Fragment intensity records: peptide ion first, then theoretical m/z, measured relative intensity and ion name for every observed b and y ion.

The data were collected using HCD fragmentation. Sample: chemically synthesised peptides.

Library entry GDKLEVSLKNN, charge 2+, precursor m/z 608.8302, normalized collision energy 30
	pico 970.557 intens. 34 b9
	pico 916.510 intens. 46 y8
	pico 842.462 intens. 37 b8
	pico 803.426 intens. 100 y7
	pico 729.378 intens. 22 b7
	pico 674.383 intens. 57 y6
	pico 642.346 intens. 72 b6
	pico 575.315 intens. 78 y5
	pico 543.277 intens. 77 b5
	pico 542.803 intens. 77 b10++
	pico 522.806 intens. 58 y9++
	pico 488.283 intens. 23 y4
	pico 414.235 intens. 94 b4
	pico 375.199 intens. 82 y3
	pico 301.151 intens. 35 b3
	pico 247.104 intens. 78 y2
	pico 133.061 intens. 91 y1

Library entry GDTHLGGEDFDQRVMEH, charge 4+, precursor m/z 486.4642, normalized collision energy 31
	pico 1061.483 intens. 1 y8
	pico 914.415 intens. 3 y7
	pico 882.359 intens. 6 b9
	pico 799.388 intens. 5 y6
	pico 767.332 intens. 21 b8
	pico 766.844 intens. 19 y13++
	pico 710.302 intens. 34 y12++
	pico 681.791 intens. 6 y11++
	pico 671.329 intens. 3 y5
	pico 653.280 intens. 6 y10++
	pico 638.289 intens. 14 b7
	pico 629.276 intens. 10 y16+++
	pico 590.934 intens. 17 y15+++
	pico 588.759 intens. 47 y9++
	pico 581.268 intens. 8 b6
	pico 557.251 intens. 13 y14+++
	pico 531.245 intens. 39 y8++
	pico 524.246 intens. 10 b5
	pico 515.228 intens. 2 y4
	pico 457.711 intens. 40 y7++
	pico 416.160 intens. 7 y3
	pico 411.162 intens. 10 b4
	pico 400.198 intens. 72 y6++
	pico 384.170 intens. 3 b8++
	pico 354.499 intens. 4 y8+++
	pico 336.168 intens. 3 y5++
	pico 285.119 intens. 11 y2
	pico 173.056 intens. 14 b2
	pico 156.077 intens. 100 y1

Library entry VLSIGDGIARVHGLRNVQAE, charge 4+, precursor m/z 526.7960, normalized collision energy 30
	pico 946.508 intens. 4 y18++
	pico 902.992 intens. 6 y17++
	pico 886.474 intens. 3 y8
	pico 846.450 intens. 100 y16++
	pico 829.453 intens. 3 y7
	pico 817.940 intens. 9 y15++
	pico 760.426 intens. 19 y14++
	pico 731.916 intens. 3 y13++
	pico 675.373 intens. 7 y12++
	pico 669.036 intens. 6 y19+++
	pico 639.855 intens. 2 y11++
	pico 631.341 intens. 25 y18+++
	pico 629.362 intens. 1 b18+++
	pico 602.331 intens. 9 y17+++
	pico 564.636 intens. 7 y16+++
	pico 553.653 intens. 2 b16+++
	pico 545.629 intens. 1 y15+++
	pico 512.270 intens. 2 y9++
	pico 507.287 intens. 2 y14+++
	pico 300.192 intens. 3 b3
	pico 219.098 intens. 12 y2
	pico 213.160 intens. 20 b2
	pico 148.060 intens. 22 y1

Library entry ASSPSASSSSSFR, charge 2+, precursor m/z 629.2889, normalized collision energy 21
	pico 1099.501 intens. 2 y11
	pico 1012.469 intens. 14 y10
	pico 915.417 intens. 4 y9
	pico 828.385 intens. 5 y8
	pico 757.348 intens. 14 y7
	pico 675.294 intens. 1 b8
	pico 670.315 intens. 7 y6
	pico 593.770 intens. 3 y12++
	pico 588.262 intens. 3 b7
	pico 583.283 intens. 4 y5
	pico 550.254 intens. 55 y11++
	pico 506.738 intens. 100 y10++
	pico 501.230 intens. 4 b6
	pico 496.251 intens. 2 y4
	pico 430.193 intens. 2 b5
	pico 409.219 intens. 1 y3
	pico 343.161 intens. 1 b4
	pico 246.108 intens. 2 b3
	pico 159.076 intens. 2 b2

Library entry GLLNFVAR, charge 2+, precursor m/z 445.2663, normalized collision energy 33
	pico 719.420 intens. 65 y6
	pico 606.336 intens. 100 y5
	pico 492.293 intens. 44 y4
	pico 345.224 intens. 20 y3
	pico 284.197 intens. 4 b3
	pico 246.156 intens. 16 y2
	pico 175.119 intens. 14 y1
	pico 171.113 intens. 20 b2

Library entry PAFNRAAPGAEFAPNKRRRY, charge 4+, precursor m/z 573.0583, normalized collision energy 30
	pico 816.940 intens. 3 y14++
	pico 781.421 intens. 34 y13++
	pico 732.895 intens. 24 y12++
	pico 731.391 intens. 100 y19+++
	pico 728.384 intens. 41 b7
	pico 707.712 intens. 100 y18+++
	pico 704.384 intens. 7 y11++
	pico 668.865 intens. 10 y10++
	pico 658.689 intens. 17 y17+++
	pico 657.347 intens. 7 b6
	pico 604.344 intens. 17 y9++
	pico 541.773 intens. 3 b11++
	pico 530.810 intens. 7 y8++
	pico 521.283 intens. 59 y13+++
	pico 495.291 intens. 3 y7++
	pico 477.251 intens. 7 b10++
	pico 446.246 intens. 7 y10+++
	pico 441.733 intens. 7 b9++
	pico 413.222 intens. 7 b8++
	pico 364.696 intens. 38 b7++
	pico 329.177 intens. 14 b6++
	pico 293.658 intens. 3 b5++
	pico 182.081 intens. 28 y1
	pico 169.097 intens. 24 b2